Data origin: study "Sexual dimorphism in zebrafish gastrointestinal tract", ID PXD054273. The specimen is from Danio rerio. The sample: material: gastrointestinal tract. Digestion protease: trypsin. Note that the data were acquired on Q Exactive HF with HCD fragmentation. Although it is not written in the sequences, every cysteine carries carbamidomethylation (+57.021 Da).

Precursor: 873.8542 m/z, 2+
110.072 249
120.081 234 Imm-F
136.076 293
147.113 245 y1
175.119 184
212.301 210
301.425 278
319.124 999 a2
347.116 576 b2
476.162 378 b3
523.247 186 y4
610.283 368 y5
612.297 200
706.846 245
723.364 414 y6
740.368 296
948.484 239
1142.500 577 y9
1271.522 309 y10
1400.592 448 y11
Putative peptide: CWEECMQLSDFNK - 99%
Modified residues: only the fixed ones
Calculated mass: 1745.6848 Da
Bonds covered: 7 of 12
From protein: Xanthine dehydrogenase/oxidase (xdh, E7F022)
Position in protein: 989-1001
Observed mass: 1745.694 Da